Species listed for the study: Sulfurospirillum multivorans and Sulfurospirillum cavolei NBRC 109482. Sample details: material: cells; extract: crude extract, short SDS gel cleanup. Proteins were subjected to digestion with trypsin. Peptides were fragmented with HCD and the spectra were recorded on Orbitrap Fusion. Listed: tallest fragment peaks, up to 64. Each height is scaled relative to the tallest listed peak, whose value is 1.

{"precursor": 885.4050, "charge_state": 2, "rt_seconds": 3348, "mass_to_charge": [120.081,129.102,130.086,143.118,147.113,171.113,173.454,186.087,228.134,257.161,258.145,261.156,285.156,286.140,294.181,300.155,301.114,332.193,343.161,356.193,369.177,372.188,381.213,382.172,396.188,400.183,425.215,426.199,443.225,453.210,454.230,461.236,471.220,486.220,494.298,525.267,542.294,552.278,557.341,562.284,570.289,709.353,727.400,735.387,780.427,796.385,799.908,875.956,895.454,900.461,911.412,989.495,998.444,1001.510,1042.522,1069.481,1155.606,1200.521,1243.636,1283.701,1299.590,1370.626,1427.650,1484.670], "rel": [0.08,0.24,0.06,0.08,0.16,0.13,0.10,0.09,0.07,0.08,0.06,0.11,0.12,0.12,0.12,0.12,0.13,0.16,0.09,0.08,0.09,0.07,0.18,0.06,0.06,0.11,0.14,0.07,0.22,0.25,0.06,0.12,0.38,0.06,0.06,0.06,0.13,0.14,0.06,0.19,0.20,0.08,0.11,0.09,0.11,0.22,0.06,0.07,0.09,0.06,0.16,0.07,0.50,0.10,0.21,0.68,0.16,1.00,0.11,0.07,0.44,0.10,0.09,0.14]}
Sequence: DGLGGAVMASDSFTEANK
Conf.: 99%
Modifications: none; Calculated monoisotopic mass: 1768.7938 Da; Explained intensity: 71%; Bond coverage: 15 of 17; Protein match: Phosphoribosylformylglycinamidine synthase subunit PurL (purL, A0AA86AMW5); Protein's organism: Sulfurospirillum multivorans; Residues the ladder does not order: D1-L3
Fragment assignments:
mz,ion
120.08,immonium F
129.10,y1-H2O+
130.09,y1-NH3+
143.12,internal-GL-CO
147.11,y1+
171.11,internal-GL
186.09,internal-AN
228.13,internal-GLG
258.15,a3+
261.16,y2+
285.16,internal-GLGG
286.14,b3+
332.19,y3+
343.16,b4+
372.19,a5+
382.17,b5-H2O+
400.18,b5+
443.23,y4-H2O+
453.21,b6-H2O+
461.24,y4+
471.22,b6+
542.29,a7+
552.28,b7-H2O+
562.28,y5+
570.29,b7+
709.35,y6+
796.39,y7+
911.41,y8+
998.44,y9+
1069.48,y10+
1200.52,y11+
1299.59,y12+
1370.63,y13+
1427.65,y14+
1484.67,y15+
Likely interfering peptide: DALAGVEITGMTVHEVK [z=2] - b3+ 300.16, y8+ 900.46, y9+ 1001.51, y11+ 1243.64